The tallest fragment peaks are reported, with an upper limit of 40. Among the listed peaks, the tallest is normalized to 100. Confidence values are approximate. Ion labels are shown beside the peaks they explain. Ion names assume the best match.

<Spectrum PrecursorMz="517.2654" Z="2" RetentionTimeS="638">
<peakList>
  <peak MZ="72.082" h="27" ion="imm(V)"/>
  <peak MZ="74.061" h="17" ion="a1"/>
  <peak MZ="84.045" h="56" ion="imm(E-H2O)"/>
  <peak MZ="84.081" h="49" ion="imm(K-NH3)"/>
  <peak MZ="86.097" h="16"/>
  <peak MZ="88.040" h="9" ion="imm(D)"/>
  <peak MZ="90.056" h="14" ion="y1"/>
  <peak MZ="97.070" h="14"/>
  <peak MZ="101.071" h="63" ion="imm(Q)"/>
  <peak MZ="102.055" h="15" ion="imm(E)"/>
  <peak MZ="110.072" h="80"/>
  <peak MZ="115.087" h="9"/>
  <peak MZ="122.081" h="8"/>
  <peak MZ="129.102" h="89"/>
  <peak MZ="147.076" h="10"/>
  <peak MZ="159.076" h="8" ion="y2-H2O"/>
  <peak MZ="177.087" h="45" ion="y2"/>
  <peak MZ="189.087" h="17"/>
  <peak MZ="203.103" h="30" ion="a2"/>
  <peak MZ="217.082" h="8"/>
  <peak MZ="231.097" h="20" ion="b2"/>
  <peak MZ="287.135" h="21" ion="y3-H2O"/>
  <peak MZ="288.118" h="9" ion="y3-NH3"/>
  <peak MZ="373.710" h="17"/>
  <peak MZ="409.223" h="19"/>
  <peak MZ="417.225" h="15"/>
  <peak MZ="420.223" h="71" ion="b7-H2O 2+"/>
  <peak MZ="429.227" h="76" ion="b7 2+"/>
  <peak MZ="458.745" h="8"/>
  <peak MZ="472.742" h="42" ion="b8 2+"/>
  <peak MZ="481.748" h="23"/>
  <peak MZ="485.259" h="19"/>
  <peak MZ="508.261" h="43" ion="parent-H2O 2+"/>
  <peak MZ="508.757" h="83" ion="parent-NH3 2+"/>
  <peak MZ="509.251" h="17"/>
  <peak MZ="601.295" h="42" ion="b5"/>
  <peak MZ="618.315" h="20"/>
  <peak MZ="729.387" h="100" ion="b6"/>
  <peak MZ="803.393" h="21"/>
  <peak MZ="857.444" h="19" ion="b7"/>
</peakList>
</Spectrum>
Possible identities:
  TERVDKQSA | uncertain, 50%
  SERVEKQSA | uncertain, 40%
The evidence is split between these peptides.

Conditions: The specimen is from Homo sapiens. The sample: strain: HMy2.C1R transfected with HLA-B*40:02; material: B lymphoblastoid cells; extract: HLA class I-bound peptides (W6/32 immunoaffinity, acid elution). Digestion: none; peptides measured without protease treatment. Note that the data were acquired on Q Exactive with HCD fragmentation.